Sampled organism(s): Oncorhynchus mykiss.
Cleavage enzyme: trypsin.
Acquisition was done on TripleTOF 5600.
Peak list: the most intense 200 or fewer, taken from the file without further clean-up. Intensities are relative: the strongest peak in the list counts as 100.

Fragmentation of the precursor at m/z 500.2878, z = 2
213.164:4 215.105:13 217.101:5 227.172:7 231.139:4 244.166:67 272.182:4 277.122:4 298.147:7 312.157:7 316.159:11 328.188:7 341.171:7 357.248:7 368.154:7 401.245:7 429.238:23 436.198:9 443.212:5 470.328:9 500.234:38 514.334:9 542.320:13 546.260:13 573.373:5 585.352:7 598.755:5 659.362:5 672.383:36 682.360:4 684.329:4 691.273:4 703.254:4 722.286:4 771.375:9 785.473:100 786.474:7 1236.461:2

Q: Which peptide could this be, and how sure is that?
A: DVLSDLIPK 99%

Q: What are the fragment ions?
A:
244.166 → y2
357.248 → y3
470.328 → y4
585.352 → y5
672.383 → y6
785.473 → y7
215.105 → b2
328.188 → b3
786.474 → y7 13C

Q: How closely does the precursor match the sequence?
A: Calculated m/z 500.2897 implies an error of -3.8 ppm.